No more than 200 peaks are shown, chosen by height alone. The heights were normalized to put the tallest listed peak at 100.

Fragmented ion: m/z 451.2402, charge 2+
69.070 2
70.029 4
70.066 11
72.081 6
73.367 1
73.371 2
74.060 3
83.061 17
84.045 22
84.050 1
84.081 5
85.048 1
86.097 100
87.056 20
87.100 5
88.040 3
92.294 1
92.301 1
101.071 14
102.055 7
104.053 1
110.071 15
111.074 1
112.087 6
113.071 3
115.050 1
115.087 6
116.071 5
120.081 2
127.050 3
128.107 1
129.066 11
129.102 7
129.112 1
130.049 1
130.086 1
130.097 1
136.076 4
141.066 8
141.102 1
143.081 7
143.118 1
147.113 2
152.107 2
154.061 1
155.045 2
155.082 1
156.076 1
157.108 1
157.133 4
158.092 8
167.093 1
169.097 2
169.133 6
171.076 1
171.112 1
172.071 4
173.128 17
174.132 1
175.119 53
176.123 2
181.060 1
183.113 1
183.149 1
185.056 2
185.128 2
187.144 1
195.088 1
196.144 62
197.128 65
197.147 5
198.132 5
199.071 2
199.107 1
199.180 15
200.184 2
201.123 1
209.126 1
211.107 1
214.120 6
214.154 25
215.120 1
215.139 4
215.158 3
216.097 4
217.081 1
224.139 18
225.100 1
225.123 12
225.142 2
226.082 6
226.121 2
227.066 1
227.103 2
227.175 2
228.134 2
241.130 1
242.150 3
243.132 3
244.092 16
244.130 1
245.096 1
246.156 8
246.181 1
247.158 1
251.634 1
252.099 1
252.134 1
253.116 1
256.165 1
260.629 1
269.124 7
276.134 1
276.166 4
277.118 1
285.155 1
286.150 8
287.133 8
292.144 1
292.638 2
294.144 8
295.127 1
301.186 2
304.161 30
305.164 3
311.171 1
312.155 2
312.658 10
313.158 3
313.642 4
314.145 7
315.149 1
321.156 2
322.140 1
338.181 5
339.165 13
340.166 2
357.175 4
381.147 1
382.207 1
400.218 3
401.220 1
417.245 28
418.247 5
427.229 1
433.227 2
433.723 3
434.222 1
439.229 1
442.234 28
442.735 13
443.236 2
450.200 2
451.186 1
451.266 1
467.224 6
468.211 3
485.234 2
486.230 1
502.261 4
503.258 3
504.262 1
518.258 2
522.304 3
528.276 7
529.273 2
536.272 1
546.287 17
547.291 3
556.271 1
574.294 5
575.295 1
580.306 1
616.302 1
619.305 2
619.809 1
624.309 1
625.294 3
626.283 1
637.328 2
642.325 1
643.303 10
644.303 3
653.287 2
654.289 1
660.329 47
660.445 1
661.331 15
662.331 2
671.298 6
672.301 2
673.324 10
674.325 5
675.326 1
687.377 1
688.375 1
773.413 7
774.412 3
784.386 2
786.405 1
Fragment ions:
- y1 +R, 175.119
- y2 +E, 304.161
- y3 +I, 417.245
- y4 +E, 546.287
- y5 +N, 660.329
- y6 +L, 773.413
- b2 +QL, 242.150
- b4 +NE, 485.234
- y1-H2O, 157.108
- y1-NH3, 158.092
- y2-H2O, 286.150
- y2-NH3, 287.133
- y3-NH3, 400.218
- y4-H2O, 528.276
- y5-H2O, 642.325
- y5-NH3, 643.303
- b2-H2O, 224.139
- b2-NH3, 225.123
- b3-H2O, 338.181
- b3-NH3, 339.165
- b4-H2O, 467.224
- b4-NH3, 468.211
- b5-H2O, 580.306
- a1, 101.071
- a2, 214.154
- p-H2O^2, 442.234
- internal EI-CO, 215.139
- internal NE-CO, 216.097
- internal NE-H2O, 226.082
- internal LN, 228.134
- internal EI, 243.132
- internal NE, 244.092
- internal LNE, 357.175
- immonium E-H2O, 84.045
- immonium L/I, 86.097
- immonium N, 87.056
- immonium E, 102.055
- immonium R-NH3, 112.087
- immonium R, 129.112
- immonium E-H2O isotope, 85.048
- immonium L/I isotope, 87.100
- y1 isotope, 176.123
- a2 isotope, 215.158
- b2-H2O isotope, 225.142
- internal NE isotope, 245.096
- y2 isotope, 305.164
- b3-NH3 isotope, 340.166
- y3-NH3 isotope, 401.220
- y3 isotope, 418.247
- p-H2O^2 isotope, 442.735
- p-H2O^2 2nd isotope, 443.236
- y4 isotope, 547.291
- y5-NH3 isotope, 644.303
- y5 isotope, 661.331
- y5 2nd isotope, 662.331
- y6 isotope, 774.412
Interpretation: QLNEIER, probability 0.99
Modified residues: none; Precursor mass error: -0.7 ppm; Matched intensity: 54%; Bonds covered: 6 of 6; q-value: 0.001
Looks chimeric with: AAALAAADAR, 2+, precursor 450.75. Ions: b2 143.081, b3 214.120, y2 246.156, y5 503.258, y6 574.294, y7 687.377

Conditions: The proteins underwent trypsin digestion. Frag. method: HCD.